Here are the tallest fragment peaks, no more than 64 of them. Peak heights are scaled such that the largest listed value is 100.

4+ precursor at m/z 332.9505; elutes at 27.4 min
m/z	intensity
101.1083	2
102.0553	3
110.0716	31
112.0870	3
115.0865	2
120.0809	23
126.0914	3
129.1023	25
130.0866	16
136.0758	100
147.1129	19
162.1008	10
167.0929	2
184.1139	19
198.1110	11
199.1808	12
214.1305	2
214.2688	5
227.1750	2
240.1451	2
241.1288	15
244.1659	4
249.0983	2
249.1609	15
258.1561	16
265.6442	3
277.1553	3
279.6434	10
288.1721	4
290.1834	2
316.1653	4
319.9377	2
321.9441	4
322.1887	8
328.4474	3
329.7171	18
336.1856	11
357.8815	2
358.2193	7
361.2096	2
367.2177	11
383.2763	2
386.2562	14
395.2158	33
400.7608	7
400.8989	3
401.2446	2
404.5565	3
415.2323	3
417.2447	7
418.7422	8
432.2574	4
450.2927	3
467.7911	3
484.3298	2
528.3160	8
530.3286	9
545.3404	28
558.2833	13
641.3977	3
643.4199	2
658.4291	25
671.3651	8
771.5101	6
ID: TRHYLLLREK (0.99)
Modified residues: none
Precursor error: +0.3 ppm
Bond coverage: 7 of 9
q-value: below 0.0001
Organism: Mus musculus
Order not shown by the fragments: T1-R2, R8-E9
Assignments:
101.1083	2	immonium K
102.0553	3	immonium E
110.0716	31	immonium H
112.0870	3	immonium R-NH3
115.0865	2	none
120.0809	23	none
126.0914	3	none
129.1023	25	y1-H2O
130.0866	16	y1-NH3
136.0758	100	immonium Y
147.1129	19	y1
162.1008	10	none
167.0929	2	none
184.1139	19	none
198.1110	11	b3++
199.1808	12	int(LL-CO)
214.1305	2	none
214.2688	5	none
227.1750	2	int(LL)
240.1451	2	b2-H2O
241.1288	15	b2-NH3
244.1659	4	none
249.0983	2	none
249.1609	15	int(YL-CO)
258.1561	16	b2
265.6442	3	none
277.1553	3	int(YL)
279.6434	10	b4++
288.1721	4	none
290.1834	2	none
316.1653	4	none
319.9377	2	none
321.9441	4	none
322.1887	8	none
328.4474	3	p-H2O++++
329.7171	18	y5++
336.1856	11	b5++
357.8815	2	y8+++
358.2193	7	none
361.2096	2	none
367.2177	11	a3
383.2763	2	int(LLR)
386.2562	14	y6++
395.2158	33	b3
400.7608	7	none
400.8989	3	none
401.2446	2	none
404.5565	3	none
415.2323	3	y3-NH3
417.2447	7	none
418.7422	8	none
432.2574	4	y3
450.2927	3	none
467.7911	3	y7++
484.3298	2	none
528.3160	8	y4-NH3
530.3286	9	none
545.3404	28	y4
558.2833	13	b4
641.3977	3	y5-NH3
643.4199	2	none
658.4291	25	y5
671.3651	8	b5
771.5101	6	y6

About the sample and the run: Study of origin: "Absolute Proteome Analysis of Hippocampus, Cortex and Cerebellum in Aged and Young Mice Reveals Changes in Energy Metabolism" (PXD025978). Sample species: Mus musculus. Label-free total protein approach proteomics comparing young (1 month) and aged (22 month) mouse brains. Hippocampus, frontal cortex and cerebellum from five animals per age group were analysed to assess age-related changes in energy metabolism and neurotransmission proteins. Recorded for this sample: strain: C57BL/10J; extract: SDS lysate, MED FASP LysC and trypsin digest. Proteolytic enzyme: trypsin. Spectra from Q Exactive HF, fragmentation method HCD.